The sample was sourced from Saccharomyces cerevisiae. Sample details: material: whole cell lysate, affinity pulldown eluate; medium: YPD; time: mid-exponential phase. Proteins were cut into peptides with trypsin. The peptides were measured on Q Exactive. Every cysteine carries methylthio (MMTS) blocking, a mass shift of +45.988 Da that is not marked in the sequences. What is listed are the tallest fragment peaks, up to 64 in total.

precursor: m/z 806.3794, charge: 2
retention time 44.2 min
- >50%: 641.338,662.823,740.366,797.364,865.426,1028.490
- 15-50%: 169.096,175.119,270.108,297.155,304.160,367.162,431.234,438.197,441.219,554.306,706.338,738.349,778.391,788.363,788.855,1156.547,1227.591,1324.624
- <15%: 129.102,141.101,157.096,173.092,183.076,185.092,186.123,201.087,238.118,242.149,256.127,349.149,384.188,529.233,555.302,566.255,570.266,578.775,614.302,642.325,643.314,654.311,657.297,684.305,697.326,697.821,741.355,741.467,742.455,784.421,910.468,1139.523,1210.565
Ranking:
1. EASPAQYSHSLHER, 0.99
Elemental formula: C68H102N22O24; Calculated mass: 1610.7437 Da; Intensity explained: 80%; Bonds covered: 12 of 13; Neutral mass: 1610.744 Da
Fragment matches:
- 141.101: internal PA-CO
- 157.096: internal SP-CO
- 169.096: internal PA
- 173.092: a2
- 175.119: y1
- 183.076: b2-H2O
- 185.092: internal SP
- 201.087: b2
- 238.118: internal ASP-H2O
- 256.127: internal ASP
- 270.108: b3-H2O
- 297.155: internal PAQ
- 304.160: y2
- 367.162: b4-H2O
- 384.188: internal SPAQ
- 438.197: b5-H2O
- 441.219: y3
- 554.306: y4
- 566.255: b6-H2O
- 570.266: y9-NH3++
- 578.775: y9++
- 614.302: y10++
- 641.338: y5
- 654.311: y11-NH3++
- 662.823: y11++
- 684.305: internal PAQYSH
- 697.326: y12-H2O++
- 697.821: y12-NH3++
- 706.338: y12++
- 778.391: y6
- 797.364: p-H2O++
- 865.426: y7
- 1028.490: y8
- 1139.523: y9-NH3
- 1156.547: y9
- 1210.565: y10-NH3
- 1227.591: y10
- 1324.624: y11